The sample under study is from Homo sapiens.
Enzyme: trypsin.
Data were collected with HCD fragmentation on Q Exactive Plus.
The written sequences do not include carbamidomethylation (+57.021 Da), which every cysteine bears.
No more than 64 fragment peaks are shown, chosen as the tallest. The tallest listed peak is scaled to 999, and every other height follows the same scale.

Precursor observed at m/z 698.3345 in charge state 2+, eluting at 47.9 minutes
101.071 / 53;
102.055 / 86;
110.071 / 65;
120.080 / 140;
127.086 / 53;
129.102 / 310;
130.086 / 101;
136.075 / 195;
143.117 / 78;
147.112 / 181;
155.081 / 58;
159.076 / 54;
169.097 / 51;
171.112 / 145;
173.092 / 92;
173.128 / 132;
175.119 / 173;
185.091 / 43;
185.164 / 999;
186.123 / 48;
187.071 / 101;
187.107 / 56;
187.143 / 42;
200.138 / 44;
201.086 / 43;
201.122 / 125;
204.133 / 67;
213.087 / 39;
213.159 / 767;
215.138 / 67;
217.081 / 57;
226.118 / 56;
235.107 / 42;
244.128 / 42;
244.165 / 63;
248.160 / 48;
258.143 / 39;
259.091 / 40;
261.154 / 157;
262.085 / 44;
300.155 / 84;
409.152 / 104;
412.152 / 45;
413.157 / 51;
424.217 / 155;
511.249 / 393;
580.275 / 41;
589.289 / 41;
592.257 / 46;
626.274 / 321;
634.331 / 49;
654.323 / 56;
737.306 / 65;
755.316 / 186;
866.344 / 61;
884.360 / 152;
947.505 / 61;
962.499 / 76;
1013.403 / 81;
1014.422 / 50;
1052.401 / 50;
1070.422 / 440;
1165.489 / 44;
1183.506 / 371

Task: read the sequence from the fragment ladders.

In neutral form, the 2+ precursor at m/z 698.3345 has a mass of 1394.654 Da.

For the y series, read from the C-terminus and start from water plus a proton (19.018):
y1 147.112: +128.094 = K
y2 204.133: +57.021 = G
y3 261.154: +57.021 = G
y4 424.217: +163.063 = Y
y5 511.249: +87.032 = S
y6 626.274: +115.025 = D
y7 755.316: +129.042 = perhaps E
y8 884.360: +129.044 = E
y9 1013.403: +129.043 = perhaps E
y10 1070.422: +57.019 = G
y11 1183.506: +113.084 = L/I
From the end of the y ladder to the whole peptide (MH+): 212.16 = tentatively L/I + V, order unknown

What the steps support is <212.16>LG<129.043>E<129.042>DSYGGK; they leave the rest open. L stands for leucine or isoleucine, which have the same mass.

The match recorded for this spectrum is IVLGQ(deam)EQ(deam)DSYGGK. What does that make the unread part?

- IV: calculated 212.152, observed 212.16
- Q(deam): calculated 129.043, observed 129.043
- Q(deam): calculated 129.043, observed 129.042
Calculated mass 1394.657 Da; observed 1394.654 Da.

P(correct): 99%
Fragment matches: 147.11 [y1]; 204.13 [y2]; 261.15 [y3]; 424.22 [y4]; 511.25 [y5]; 626.27 [y6]; 755.32 [y7]; 884.36 [y8]; 1013.40 [y9]; 1070.42 [y10]; 1183.51 [y11]; 592.26 [y11(2+)]; 213.16 [b2]; 129.10 [y1-H2O]; 130.09 [y1-NH3]; 186.12 [y2-H2O]; 187.11 [y2-NH3]; 244.13 [y3-NH3]; 737.31 [y7-H2O]; 866.34 [y8-H2O]; 1165.49 [y11-H2O]; 185.16 [a2]; 143.12 [internal LG-CO]; 159.08 [internal GQ(deam)-CO]; 171.11 [internal LG]; 187.07 [internal GQ(deam)]; 259.09 [internal Q(deam)E]; 300.16 [internal LGQ(deam)]; 102.06 [imm E]; 136.08 [imm Y]